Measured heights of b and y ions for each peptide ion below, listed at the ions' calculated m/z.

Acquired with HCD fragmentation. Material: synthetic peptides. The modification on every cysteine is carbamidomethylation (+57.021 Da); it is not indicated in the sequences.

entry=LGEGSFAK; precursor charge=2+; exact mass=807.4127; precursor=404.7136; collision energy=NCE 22
#MZ  Rel. Int. (%)  assignment
695.336  100  y7
662.314  1  b7
638.314  37  y6
591.277  1  b6
509.272  21  y5
452.250  2  y4
444.209  1  b5
365.218  2  y3
357.177  1  b4
348.172  1  y7++
319.661  1  y6++
300.155  5  b3
226.629  1  y4++
218.150  3  y2
171.113  24  b2
147.113  3  y1
END

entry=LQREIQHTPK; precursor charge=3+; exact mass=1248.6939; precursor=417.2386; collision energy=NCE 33
#MZ  Rel. Int. (%)  assignment
768.436  52  b6
568.812  43  y9++
527.294  32  b4
503.775  40  b8++
482.272  36  y4
453.251  28  b7++
345.213  25  y3
244.166  100  y2
147.113  49  y1
END

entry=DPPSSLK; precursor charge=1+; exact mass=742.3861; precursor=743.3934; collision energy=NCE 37
#MZ  Rel. Int. (%)  assignment
484.204  49  b5
397.172  38  b4
347.229  43  y3
213.087  12  b2
147.113  100  y1
END

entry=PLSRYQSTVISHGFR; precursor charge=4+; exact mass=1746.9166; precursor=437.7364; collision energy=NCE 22
#MZ  Rel. Int. (%)  assignment
1032.547  2  b9
716.384  6  y6
616.835  3  b11++
603.300  10  y5
550.962  83  y14+++
516.777  12  b9++
516.268  10  y4
513.267  100  y13+++
502.270  12  y9++
476.253  3  b13+++
467.243  8  b8++
458.754  5  y8++
457.246  6  b12+++
416.719  3  b7++
408.230  4  y7++
379.209  18  y3
373.203  6  b6++
358.696  4  y6++
302.154  7  y5++
258.638  8  y4++
211.144  8  b2
END

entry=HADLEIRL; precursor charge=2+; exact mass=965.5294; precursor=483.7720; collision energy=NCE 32
#MZ  Rel. Int. (%)  assignment
829.478  100  y7
758.441  82  y6
679.341  3  b6
643.414  48  y5
566.257  21  b5
530.330  21  y4
437.214  9  b4
418.225  14  b7++
401.287  53  y3
324.130  19  b3
288.203  22  y2
209.103  98  b2
132.102  3  y1
END